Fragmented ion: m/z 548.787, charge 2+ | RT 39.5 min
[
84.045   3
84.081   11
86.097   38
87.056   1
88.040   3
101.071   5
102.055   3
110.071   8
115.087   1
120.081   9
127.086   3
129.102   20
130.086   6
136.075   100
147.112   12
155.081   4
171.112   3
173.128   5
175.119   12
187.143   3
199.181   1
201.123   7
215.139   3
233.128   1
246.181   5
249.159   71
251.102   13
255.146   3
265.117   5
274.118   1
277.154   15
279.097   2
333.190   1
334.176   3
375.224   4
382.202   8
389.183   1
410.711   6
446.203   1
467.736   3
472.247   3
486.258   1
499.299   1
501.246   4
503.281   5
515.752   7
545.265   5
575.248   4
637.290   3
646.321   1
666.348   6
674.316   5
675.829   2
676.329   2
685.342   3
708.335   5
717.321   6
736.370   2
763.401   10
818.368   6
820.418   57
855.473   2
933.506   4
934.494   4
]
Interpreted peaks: imm. E-H2O at 84.045, imm. K-NH3 at 84.081, imm. L/I at 86.097, imm. Q at 101.071, imm. E at 102.055, internal-GP-CO at 127.086, y1-H2O at 129.102, y1-NH3 at 130.086, imm. Y at 136.075, y1 at 147.112, internal-GP at 155.081, internal-LG at 171.112, y2 at 246.181, a2 at 249.159, b2 at 277.154, b3 at 334.176, y3 at 375.224, y6(2+) at 382.202, internal-PYQ at 389.183, y7(2+) at 410.711, internal-GPYQ at 446.203, y4-NH3 at 486.258, y4 at 503.281, y5 at 666.348, y6 at 763.401, y7 at 820.418, y8 at 933.506
Peptide call: YLGPYQEVK, probability 99%
Modifications: none
Chemical formula: C52H77N11O15
Backbone bonds with an ion: 8 of 8
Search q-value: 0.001
Measured neutral mass: 1095.559 Da
Order not fixed by the main ion series: none

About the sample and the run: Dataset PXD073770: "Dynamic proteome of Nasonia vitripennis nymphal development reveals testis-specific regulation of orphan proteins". Sample species: Nasonia vitripennis. Proteomic profiling of heads, legs and testes of Nasonia vitripennis males across four successive pupal stages (white, red-eyed white, bicolor, black nymph), with a focus on testis differentiation. Each tissue and stage was sampled as three independent pools of 64 wasps. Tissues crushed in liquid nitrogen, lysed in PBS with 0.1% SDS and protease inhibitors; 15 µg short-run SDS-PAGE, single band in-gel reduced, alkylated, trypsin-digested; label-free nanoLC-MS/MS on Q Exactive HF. Enzyme used for proteolysis: trypsin. Which instrument? Q Exactive HF.